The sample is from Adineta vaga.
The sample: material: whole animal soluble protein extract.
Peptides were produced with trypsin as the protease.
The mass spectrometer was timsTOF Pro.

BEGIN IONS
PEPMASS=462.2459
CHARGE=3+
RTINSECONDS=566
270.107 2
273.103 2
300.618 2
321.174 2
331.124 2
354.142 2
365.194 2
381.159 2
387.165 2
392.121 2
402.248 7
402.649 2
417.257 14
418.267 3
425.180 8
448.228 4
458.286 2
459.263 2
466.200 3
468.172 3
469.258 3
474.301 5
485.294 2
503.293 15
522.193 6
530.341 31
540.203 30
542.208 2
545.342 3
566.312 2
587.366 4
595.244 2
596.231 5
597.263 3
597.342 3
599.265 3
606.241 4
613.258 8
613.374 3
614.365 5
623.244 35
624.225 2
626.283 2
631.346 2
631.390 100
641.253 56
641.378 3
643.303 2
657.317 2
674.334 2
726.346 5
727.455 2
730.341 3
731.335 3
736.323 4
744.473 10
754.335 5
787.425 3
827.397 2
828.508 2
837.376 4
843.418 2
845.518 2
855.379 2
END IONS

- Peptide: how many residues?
  Peptide length = 12 residues.

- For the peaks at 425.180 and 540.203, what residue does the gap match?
  The interval measures 115.023 and matches aspartate (D), residue mass 115.027.

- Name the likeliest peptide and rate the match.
  HGTEDTITINRK
Certainty: 99%

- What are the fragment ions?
  417.257 y3, 425.180 b4, 522.193 b5-H2O, 530.341 y4, 540.203 b5, 613.258 a6, 613.374 y5-H2O, 614.365 y5-NH3, 623.244 b6-H2O, 631.390 y5, 641.253 b6, 726.346 a7, 727.455 y6-NH3, 736.323 b7-H2O, 744.473 y6, 754.335 b7, 837.376 b8-H2O, 845.518 y7, 855.379 b8

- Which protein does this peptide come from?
  LIM zinc-binding domain-containing protein (EDS130_LOCUS7309, A0A815CSD1, Adineta ricciae), residues 12 to 23; the same sequence is also encoded elsewhere (other genes: 1).

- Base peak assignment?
  The peak at m/z 631.390 is y5: the last 5 residues (TINRK), charge 1+.

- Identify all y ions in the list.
  y3, y4, y5, y6 and y7.

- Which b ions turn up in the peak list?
  b4, b5, b6, b7 and b8.